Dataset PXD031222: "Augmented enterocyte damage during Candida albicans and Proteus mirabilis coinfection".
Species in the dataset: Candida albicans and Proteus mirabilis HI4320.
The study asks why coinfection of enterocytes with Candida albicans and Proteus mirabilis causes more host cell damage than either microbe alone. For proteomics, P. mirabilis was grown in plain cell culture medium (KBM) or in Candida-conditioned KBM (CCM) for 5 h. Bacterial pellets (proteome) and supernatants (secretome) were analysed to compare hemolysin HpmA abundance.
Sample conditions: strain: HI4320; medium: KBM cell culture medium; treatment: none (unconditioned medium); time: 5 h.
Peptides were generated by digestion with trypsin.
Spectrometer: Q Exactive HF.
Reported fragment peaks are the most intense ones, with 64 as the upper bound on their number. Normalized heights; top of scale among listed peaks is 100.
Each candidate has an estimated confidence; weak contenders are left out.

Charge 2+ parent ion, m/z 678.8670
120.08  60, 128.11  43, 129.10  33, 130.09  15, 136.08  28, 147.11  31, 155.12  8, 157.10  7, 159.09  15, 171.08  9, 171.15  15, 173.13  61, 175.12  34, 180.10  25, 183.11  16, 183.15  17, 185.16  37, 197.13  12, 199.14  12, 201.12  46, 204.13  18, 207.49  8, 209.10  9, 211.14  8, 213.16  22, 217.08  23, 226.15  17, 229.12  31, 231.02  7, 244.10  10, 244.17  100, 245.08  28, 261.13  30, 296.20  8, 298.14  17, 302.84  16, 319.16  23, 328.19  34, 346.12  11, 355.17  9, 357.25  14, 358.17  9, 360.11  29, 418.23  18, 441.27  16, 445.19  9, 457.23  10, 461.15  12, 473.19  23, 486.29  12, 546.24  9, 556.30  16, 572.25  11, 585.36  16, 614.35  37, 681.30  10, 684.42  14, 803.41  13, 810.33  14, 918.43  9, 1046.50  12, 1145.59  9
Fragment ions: 147.11 y1 +K, 244.17 y2 +P, 357.25 y3 +I, 486.29 y4 +E, 585.36 y5 +V, 684.42 y6 +V, 201.12 b2 +VT, 445.19 b4 +DE, 129.10 y1-H2O, 130.09 y1-NH3, 226.15 y2-H2O, 183.11 b2-H2O, 298.14 b3-H2O, 173.13 a2, 328.19 internal DLV, 346.12 internal TDE, 360.11 internal DED, 441.27 internal LVVE, 457.23 internal EDLV, 461.15 internal TDED
Candidates, best first:
1. VTDEDLVVEIPK - very high
Mods: none | Formula: C60H101N13O22 | Bond coverage: 8 of 11 | Protein match: 2Fe-2S ferredoxin (fdx, B4EZU3) | Residues: 91-102 | Species: Proteus mirabilis | Measured neutral mass: 1355.719 Da | Residues whose order the peaks leave open: V1-T2, D3-E4, D5-L6